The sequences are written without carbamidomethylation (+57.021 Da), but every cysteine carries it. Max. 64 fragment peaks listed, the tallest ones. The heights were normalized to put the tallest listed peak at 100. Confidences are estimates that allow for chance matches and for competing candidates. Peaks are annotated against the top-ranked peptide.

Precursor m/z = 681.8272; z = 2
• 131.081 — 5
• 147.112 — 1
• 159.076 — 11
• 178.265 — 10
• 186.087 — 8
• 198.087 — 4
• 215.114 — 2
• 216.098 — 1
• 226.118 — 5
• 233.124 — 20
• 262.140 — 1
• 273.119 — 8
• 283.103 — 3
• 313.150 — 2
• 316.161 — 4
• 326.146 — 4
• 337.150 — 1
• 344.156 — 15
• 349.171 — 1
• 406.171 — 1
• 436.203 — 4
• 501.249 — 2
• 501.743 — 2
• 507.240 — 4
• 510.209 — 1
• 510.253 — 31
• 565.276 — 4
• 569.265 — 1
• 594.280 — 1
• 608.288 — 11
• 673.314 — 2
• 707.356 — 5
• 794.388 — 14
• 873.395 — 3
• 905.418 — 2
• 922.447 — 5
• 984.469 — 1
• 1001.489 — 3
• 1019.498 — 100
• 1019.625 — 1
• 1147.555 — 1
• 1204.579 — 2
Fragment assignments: a2 at 131.081, y1 at 147.112, b2 at 159.076, int. GQ at 186.087, b3-H2O at 198.087, b3 at 216.098, int. QP at 226.118, y2 at 262.140, int. SGQ at 273.119, int. PQS at 313.150, a4 at 316.161, b4-H2O at 326.146, b4 at 344.156, y3 at 349.171, y4 at 436.203, y10-H2O²⁺ at 501.249, y10-NH3²⁺ at 501.743, y5 at 507.240, y10²⁺ at 510.253, y11-H2O²⁺ at 565.276, b6 at 569.265, y12-NH3²⁺ at 594.280, y6 at 608.288, parent-NH3²⁺ at 673.314, y7 at 707.356, y8 at 794.388, y9-NH3 at 905.418, y9 at 922.447, y10-H2O at 1001.489, y10 at 1019.498, y11 at 1147.555, y12 at 1204.579
Candidate: ASGQPQSVTASSDK
Assignment confidence: confident
Other contenders: nothing close
Error: -1.8 ppm
Stretches of unproven order: A1-S2

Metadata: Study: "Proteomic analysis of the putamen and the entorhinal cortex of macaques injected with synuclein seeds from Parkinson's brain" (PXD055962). Recorded for this sample: organism: Papio (baboon). Proteins were digested with trypsin. Acquired on Orbitrap Fusion Lumos with HCD.